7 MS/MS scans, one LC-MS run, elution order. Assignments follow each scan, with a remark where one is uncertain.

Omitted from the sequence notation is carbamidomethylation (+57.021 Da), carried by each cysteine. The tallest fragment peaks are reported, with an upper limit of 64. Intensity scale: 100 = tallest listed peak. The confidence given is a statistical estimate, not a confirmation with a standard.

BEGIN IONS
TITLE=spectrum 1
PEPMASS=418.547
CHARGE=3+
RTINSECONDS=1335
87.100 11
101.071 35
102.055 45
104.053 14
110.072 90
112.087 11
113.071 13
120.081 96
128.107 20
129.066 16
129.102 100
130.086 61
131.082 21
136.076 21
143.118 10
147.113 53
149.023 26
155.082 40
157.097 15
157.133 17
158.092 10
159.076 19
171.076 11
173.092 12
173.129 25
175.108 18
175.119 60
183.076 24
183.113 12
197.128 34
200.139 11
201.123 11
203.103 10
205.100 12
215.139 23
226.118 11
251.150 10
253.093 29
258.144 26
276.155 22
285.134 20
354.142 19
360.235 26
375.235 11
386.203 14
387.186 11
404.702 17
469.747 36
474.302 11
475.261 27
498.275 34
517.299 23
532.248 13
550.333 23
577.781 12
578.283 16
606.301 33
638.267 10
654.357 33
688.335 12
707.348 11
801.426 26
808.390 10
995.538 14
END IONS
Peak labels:
147.113 → y1+
276.155 → y2+
517.299 → y4+
654.357 → y5+
801.426 → y6+
469.747 → y7++
577.781 → y9++
201.123 → b2+
129.102 → y1-H2O+
130.086 → y1-NH3+
258.144 → y2-H2O+
386.203 → y3-H2O+
387.186 → y3-NH3+
183.113 → b2-H2O+
173.129 → a2+
354.142 → internal-TDH
101.071 → imm(Q)
102.055 → imm(E)
110.072 → imm(H)
120.081 → imm(F)
578.283 → y9++ isotope
Interpretation: VTDHFHLQEK
Chance of being right: 99%
Elemental formula: C56H84N16O17 | Matched intensity: 49% | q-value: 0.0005

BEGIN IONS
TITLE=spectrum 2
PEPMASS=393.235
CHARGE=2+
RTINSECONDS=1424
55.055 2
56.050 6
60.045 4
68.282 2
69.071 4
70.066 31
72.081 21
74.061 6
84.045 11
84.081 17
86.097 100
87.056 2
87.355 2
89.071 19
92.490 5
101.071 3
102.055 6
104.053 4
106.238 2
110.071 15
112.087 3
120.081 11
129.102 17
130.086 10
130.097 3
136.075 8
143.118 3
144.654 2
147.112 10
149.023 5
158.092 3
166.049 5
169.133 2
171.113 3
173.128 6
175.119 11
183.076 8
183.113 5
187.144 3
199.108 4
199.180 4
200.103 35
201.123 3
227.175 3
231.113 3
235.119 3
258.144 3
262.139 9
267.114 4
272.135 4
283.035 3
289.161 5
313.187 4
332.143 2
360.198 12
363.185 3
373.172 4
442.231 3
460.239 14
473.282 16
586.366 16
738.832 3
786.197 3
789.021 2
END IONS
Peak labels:
175.119 → y1+
289.161 → y3+
360.198 → y4+
473.282 → y5+
586.366 → y6+
200.103 → b2+
313.187 → b3+
158.092 → y1-NH3+
272.135 → y3-NH3+
183.076 → b2-NH3+
84.045 → imm(Q-NH3)
86.097 → imm(L/I)
101.071 → imm(Q)
112.087 → imm(R-NH3)
Interpretation: AQILAGGR
Chance of being right: 85%
Elemental formula: C33H60N12O10 | Matched intensity: 42% | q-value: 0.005

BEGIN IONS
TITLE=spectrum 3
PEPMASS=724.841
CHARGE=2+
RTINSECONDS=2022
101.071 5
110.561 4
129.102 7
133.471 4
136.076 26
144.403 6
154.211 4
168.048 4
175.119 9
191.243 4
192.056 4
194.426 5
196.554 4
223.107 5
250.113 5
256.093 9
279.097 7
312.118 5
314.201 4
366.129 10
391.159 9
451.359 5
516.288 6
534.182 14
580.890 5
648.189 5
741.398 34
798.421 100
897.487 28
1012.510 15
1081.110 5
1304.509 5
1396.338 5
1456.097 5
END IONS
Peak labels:
175.119 → y1+
516.288 → y4+
741.398 → y6+
798.421 → y7+
897.487 → y8+
1012.510 → y9+
256.093 → b3-H2O+
534.182 → b5-H2O+
279.097 → internal-YD
366.129 → internal-SYD
101.071 → imm(Q)
136.076 → imm(Y)
Interpretation: EGSYDVGPQNQVR
Chance of being right: 99%
Elemental formula: C60H93N19O23 | Matched intensity: 71% | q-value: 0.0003

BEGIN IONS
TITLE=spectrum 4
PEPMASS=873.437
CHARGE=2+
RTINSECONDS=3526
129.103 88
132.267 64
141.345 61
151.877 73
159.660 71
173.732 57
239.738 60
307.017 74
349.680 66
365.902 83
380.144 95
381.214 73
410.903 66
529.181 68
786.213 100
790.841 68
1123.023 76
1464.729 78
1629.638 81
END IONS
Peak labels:
381.214 → y3+
129.103 → y1-H2O+
Interpretation: KRETHDPCLVEFSK
Chance of being right: 50%

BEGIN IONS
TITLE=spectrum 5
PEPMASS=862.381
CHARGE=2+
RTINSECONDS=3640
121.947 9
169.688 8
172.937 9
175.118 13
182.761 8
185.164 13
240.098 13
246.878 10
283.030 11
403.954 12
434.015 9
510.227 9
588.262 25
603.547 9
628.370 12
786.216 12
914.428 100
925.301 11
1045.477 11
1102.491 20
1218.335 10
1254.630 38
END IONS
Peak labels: none made
Interpretation: unknown

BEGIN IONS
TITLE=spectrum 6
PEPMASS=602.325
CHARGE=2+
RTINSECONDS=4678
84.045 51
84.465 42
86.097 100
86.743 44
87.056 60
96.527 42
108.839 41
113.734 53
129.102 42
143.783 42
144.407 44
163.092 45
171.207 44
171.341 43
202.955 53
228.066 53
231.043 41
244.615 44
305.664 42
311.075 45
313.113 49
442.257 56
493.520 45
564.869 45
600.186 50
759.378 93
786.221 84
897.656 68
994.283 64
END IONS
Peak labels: none made
Interpretation: no confident match

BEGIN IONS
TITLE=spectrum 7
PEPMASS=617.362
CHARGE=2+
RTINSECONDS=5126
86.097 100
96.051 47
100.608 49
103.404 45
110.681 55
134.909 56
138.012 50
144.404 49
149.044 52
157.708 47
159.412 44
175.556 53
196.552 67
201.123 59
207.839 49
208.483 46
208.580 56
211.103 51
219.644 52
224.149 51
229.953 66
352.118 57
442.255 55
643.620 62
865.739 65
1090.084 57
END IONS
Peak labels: none made
Interpretation: unknown

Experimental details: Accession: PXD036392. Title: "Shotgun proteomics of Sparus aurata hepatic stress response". The specimen is from Sparus aurata. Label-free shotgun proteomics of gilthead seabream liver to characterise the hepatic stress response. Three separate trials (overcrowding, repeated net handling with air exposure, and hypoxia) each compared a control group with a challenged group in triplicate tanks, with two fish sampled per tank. Proteolytic enzyme: trypsin. Data were collected on Q Exactive.